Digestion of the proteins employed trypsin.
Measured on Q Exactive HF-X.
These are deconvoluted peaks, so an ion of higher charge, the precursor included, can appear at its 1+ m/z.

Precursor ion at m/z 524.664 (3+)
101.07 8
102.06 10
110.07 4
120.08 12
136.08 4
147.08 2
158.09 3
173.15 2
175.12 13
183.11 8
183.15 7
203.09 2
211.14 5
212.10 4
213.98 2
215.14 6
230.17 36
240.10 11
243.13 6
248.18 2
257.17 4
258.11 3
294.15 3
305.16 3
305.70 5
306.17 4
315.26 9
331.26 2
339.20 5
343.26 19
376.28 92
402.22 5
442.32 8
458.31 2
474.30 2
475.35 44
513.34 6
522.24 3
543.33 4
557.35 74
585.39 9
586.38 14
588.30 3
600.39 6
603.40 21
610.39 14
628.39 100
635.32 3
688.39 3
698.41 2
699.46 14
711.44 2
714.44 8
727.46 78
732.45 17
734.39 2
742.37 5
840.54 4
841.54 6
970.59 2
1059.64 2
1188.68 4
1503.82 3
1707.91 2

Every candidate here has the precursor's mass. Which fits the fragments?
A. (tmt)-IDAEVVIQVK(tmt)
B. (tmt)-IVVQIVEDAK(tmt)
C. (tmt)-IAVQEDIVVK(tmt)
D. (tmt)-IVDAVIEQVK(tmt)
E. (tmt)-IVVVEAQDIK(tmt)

D, which is (tmt)-IVDAVIEQVK(tmt).

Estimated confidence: firm, 99%
Fragment assignments: {"immonium Q": 101.07, "immonium E": 102.06, "int(IE-28)": 215.14, "cleaved tag": 230.17, "int(EQ-18)": 240.10, "int(IE)": 243.13, "int(EQ)": 258.11, "a1": 315.26, "b1": 343.26, "y1": 376.28, "b2": 442.32, "y2": 475.35, "b3": 557.35, "y3-18": 585.39, "y3-17": 586.38, "a4": 600.39, "y3": 603.40, "b4": 628.39, "a5": 699.46, "y4-18": 714.44, "b5": 727.46, "y4": 732.45, "b6": 840.54}